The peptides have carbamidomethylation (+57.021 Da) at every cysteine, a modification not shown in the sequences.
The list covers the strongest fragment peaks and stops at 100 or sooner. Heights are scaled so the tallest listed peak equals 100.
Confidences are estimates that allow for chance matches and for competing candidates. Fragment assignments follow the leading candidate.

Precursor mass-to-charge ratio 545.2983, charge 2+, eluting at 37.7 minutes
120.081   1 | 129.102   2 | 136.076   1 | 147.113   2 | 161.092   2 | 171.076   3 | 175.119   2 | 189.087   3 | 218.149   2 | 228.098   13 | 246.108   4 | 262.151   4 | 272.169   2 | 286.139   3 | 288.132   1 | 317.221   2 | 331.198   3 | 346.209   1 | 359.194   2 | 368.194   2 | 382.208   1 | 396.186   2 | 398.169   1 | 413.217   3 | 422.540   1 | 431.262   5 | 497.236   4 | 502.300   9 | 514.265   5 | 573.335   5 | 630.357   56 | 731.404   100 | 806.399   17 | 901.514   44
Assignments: 147.113 is y1, 218.149 is y2, 317.221 is y3, 431.262 is y4, 502.300 is y5, 573.335 is y6, 630.357 is y7, 731.404 is y8, 901.514 is y10, 189.087 is b2, 246.108 is b3, 359.194 is b4, 129.102 is y1-18, 171.076 is b2-18, 228.098 is b3-18, 161.092 is a2, 331.198 is a4
Peptide call: STGLTGAANVAK (99%)
Formula: C45H80N14O17
Calculated monoisotopic mass: 1088.5826 Da
Mass error: -0.5 ppm
Bonds covered: 10 of 11
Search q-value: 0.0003
Taxon: Homo sapiens
Termini: one end was not made by the enzyme
Order taken from the database: S1-T2

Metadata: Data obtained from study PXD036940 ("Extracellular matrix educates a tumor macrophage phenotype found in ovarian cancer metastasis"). The sample derives from Homo sapiens. The study asks whether the tumor extracellular matrix directly educates tumor-associated macrophage phenotypes in ovarian cancer omental metastasis. Patient metastatic tissues were decellularized, and their ECM composition was profiled by ECM-focused proteomics; these profiles were grouped into ECM composition groups and related to disease score and immune cell counts. Monocytes were then cultured on the decellularized tissues. The sample: clinical group: ovarian cancer metastasis; extract: ECM enrichment, urea solubilization, trypsin digest. Protein cleavage by trypsin. Instrument of acquisition: Q Exactive.